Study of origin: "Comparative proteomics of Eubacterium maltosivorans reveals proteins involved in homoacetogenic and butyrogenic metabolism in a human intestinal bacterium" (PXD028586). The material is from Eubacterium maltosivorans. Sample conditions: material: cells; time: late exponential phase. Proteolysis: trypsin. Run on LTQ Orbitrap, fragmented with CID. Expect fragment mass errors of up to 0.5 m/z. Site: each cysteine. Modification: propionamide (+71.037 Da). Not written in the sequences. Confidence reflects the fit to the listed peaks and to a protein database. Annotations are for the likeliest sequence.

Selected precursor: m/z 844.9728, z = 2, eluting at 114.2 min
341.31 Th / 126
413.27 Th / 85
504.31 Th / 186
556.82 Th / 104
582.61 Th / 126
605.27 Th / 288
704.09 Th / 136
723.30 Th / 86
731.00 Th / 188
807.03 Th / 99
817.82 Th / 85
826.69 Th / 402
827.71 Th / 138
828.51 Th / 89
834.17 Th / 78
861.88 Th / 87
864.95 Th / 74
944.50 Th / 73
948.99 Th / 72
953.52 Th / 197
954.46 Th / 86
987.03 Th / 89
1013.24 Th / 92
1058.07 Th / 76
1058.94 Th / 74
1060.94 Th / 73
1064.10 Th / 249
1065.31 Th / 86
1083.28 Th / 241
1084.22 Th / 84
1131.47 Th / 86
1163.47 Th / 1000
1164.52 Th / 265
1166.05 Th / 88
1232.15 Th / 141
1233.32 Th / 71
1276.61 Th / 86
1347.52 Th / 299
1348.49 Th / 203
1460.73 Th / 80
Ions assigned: 723.30 (y6), 953.52 (y8 +DD), 1163.47 (y10 +PI), 582.61 (y10++), 1276.61 (y11 +I), 413.27 (b4), 605.27 (b6-H2O), 954.46 (y8 isotope), 1164.52 (y10 isotope)
Proposed peptide: LADIIPIDDAVKFMK
Confidence: high, 90%
Chemical formula: C78H129N17O22S | Theoretical neutral mass: 1687.9219 Da | Error: +5.4 ppm | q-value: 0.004 | Precursor neutral mass: 1687.931 Da